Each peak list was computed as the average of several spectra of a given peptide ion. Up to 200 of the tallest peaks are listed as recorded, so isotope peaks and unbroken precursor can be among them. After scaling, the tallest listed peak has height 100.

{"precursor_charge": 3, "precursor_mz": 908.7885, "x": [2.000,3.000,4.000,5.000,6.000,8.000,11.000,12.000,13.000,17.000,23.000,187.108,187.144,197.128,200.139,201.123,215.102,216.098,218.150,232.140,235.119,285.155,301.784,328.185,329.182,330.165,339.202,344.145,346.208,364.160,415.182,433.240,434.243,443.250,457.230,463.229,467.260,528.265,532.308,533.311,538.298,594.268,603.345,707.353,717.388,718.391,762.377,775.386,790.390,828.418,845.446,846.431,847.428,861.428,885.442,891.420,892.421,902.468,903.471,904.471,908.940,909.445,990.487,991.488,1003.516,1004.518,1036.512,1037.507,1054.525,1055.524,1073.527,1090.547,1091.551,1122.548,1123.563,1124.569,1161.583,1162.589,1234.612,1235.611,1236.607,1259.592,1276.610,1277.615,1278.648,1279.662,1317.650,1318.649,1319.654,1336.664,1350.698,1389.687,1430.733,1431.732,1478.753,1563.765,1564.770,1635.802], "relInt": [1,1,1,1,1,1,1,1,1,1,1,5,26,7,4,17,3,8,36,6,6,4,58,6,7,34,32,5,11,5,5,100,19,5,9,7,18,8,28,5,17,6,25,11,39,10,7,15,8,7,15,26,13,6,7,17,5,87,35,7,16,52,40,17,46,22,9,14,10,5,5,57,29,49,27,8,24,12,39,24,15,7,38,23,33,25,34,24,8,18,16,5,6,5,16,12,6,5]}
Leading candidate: LDVEAPHEVMLTIDASTGQNAVSQAK, almost certain, 99%
Monoisotopic mass: 2723.3436 Da
Matched intensity: 68%
Bond coverage: 20 of 25
Source protein: Signal recognition particle receptor FtsY (ftsY, P10121)
Position in protein: 407-432
Protein's organism: Escherichia coli
Residues whose order the peaks leave open: L1-V3, P6-H7, M10-L11, A25-K26
Fragment assignments: 187.108: int(VS); 200.139: y2-H2O; 201.123: a2; 215.102: int(DV); 216.098: int(SQ); 218.150: y2; 235.119: int(PH); 285.155: int(NAV); 328.185: b3; 329.182: y3-NH3; 330.165: int(TID); 344.145: int(DVE); 346.208: y3; 364.160: int(PHE); 415.182: int(DVEA); 433.240: y4; 434.243: y4 iso1; 443.250: int(LTID); 457.230: b4; 463.229: int(PHEV); 528.265: b5; 532.308: y5; 533.311: y5 iso1; 594.268: int(PHEVM); 603.345: y6; 707.353: int(PHEVML); 717.388: y7; 718.391: y7 iso1; 762.377: b7; 828.418: y8-NH3; 845.446: y8; 861.428: b16^2+; 885.442: y9-NH3; 891.420: b8; 892.421: b8 iso1; 902.468: y9; 903.471: y9 iso1; 904.471: y9 iso2; 990.487: b9; 991.488: b9 iso1; 1003.516: y10; 1004.518: y10 iso1; 1073.527: y11-NH3; 1090.547: y11; 1091.551: y11 iso1; 1161.583: y12; 1162.589: y12 iso1; 1234.612: b11; 1235.611: b11 iso1; 1236.607: b11 iso2; 1259.592: y13-NH3; 1276.610: y13; 1277.615: y13 iso1; 1317.650: b12-H2O; 1318.649: b12-H2O iso1; 1319.654: b12-H2O iso2; 1389.687: y14; 1430.733: b13-H2O; 1431.732: b13-H2O iso1; 1563.765: b14; 1564.770: b14 iso1

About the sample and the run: Sample from Escherichia coli. The method of fragmentation was HCD.